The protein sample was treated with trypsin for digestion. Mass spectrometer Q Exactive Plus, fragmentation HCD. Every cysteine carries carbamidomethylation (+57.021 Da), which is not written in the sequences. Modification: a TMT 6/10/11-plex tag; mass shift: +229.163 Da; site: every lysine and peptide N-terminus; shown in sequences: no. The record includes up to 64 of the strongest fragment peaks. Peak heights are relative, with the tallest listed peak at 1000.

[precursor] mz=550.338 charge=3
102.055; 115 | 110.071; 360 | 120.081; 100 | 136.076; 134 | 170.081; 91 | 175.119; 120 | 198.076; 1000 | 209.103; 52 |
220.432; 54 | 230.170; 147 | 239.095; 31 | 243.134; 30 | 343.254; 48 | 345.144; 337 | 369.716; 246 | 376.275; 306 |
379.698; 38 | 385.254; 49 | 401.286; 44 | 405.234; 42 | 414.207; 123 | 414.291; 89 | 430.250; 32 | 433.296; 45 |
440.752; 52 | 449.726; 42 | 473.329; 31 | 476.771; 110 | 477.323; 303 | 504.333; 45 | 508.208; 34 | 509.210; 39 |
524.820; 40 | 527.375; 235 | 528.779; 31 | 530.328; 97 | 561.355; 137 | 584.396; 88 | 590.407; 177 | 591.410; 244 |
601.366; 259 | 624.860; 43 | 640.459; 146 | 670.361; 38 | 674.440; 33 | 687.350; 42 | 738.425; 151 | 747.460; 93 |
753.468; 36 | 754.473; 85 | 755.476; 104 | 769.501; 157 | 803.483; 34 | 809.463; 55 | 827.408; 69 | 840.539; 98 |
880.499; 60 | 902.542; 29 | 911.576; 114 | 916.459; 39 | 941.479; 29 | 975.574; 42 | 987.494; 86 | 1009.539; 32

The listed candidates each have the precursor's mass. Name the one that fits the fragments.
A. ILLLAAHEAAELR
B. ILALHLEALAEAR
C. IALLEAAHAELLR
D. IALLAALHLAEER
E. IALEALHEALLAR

C

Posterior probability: 99%
Assigned peaks:
ion	m/z
imm. H	110.071
y5	601.366
y6++	369.716
b3	527.375
b5	769.501
y6	738.425
whole tag	230.170
b4	640.459
y1	175.119
imm. E	102.055
b7	911.576
b6	840.539
y4	530.328
b2	414.291
y8	880.499
y7	809.463
y8++	440.752
b1	343.254
y3	401.286
b10++	624.860
y7++	405.234
b8++	524.820
y9	1009.539